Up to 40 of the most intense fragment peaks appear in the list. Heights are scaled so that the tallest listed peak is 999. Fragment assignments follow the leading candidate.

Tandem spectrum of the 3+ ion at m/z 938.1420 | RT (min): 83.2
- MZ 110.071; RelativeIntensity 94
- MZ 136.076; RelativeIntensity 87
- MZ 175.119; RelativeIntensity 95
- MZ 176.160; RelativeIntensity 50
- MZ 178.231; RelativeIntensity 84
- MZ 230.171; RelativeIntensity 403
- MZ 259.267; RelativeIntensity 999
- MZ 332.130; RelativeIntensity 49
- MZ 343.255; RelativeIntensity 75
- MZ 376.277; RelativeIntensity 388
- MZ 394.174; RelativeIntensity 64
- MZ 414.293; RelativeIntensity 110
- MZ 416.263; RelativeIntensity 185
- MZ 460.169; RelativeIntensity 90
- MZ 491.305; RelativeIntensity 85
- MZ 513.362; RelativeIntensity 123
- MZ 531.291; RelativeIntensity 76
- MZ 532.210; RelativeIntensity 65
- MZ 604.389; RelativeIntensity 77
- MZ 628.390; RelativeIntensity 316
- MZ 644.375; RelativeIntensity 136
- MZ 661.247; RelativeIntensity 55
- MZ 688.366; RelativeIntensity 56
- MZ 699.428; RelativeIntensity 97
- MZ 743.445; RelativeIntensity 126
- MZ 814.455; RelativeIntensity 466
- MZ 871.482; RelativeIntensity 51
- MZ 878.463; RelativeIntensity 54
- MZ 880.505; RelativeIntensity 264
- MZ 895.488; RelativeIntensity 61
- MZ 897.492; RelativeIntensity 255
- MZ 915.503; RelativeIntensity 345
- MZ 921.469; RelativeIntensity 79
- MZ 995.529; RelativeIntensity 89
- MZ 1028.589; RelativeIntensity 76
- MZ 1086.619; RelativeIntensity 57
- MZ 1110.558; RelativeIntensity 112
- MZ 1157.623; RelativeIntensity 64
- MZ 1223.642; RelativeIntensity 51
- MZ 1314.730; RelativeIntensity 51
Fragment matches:
ion	m/z
b6	814.46
tag ion	230.17
b7	915.50
b4	628.39
y7	880.51
b7-18	897.49
y3	416.26
y5	644.38
y6	743.45
b3	513.36
y9	1110.56
b2	414.29
b5	699.43
y1	175.12
imm(H)	110.07
y8	995.53
b8	1028.59
y4	531.29
b1	343.26
b9	1157.62
y10	1223.64
Top candidate: (tmt)-LAVDADTIETN(deam)GSAIDDHVIDQIR with an M+1 precursor [good]
Chemical formula: C116[13C]4H196N31[15N]O45; Calculated mass: 2810.4137 Da; Cleavages seen: 18 of 23; From protein: Ribonuclease M5 (rnmV, P37547); Location: 20-43; Species: Bacillus subtilis; Neutral mass: 2811.404 Da (M+1 peak); Order not fixed by the main ion series: T10-A14, Q22-I23

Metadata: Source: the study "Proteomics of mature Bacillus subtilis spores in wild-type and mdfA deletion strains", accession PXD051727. Origin (species): Bacillus subtilis PY79. The sample: strain: PY79; material: mature spores; extract: high pH reversed-phase peptide fraction; fraction: 1. Peptides were produced with trypsin as the protease. These spectra were measured on Orbitrap Fusion.